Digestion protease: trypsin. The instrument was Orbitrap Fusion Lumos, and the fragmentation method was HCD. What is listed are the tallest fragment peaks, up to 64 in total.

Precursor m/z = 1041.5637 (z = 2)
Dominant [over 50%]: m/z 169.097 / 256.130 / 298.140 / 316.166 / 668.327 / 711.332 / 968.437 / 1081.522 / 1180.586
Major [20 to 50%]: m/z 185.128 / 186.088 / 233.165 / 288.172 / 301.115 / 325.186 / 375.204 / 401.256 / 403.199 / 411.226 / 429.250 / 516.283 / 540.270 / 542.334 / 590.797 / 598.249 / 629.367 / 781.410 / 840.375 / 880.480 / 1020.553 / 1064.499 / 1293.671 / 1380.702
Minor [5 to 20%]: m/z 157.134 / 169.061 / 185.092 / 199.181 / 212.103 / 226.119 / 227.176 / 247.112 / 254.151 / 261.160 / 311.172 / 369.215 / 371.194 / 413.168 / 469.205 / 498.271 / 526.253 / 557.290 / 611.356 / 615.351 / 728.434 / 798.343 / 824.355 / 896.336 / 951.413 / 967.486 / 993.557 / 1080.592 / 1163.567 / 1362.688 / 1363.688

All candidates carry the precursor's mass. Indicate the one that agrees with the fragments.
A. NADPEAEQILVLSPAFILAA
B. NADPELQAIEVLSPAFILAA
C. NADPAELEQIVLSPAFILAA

C; NADPAELEQIVLSPAFILAA.

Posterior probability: 99%
Explained peaks: b2-NH3 at 169.061; b2 at 186.088; internal SPA at 256.130; internal PAE at 298.140; b3 at 301.115; internal PAF at 316.166; internal LSPA at 369.215; internal LEQ at 371.194; internal SPAF at 403.199; internal PAEL at 411.226; internal DPAE at 413.168; internal PAFI at 429.250; b5 at 469.205; internal PAELE at 540.270; internal PAFIL at 542.334; b6 at 598.249; internal PAELEQ at 668.327; b7 at 711.332; b8 at 840.375; b9-NH3 at 951.413; b9 at 968.437; b10-NH3 at 1064.499; b10 at 1081.522; b11-NH3 at 1163.567; b11 at 1180.586; b12 at 1293.671; b13-H2O at 1362.688; b13-NH3 at 1363.688; b13 at 1380.702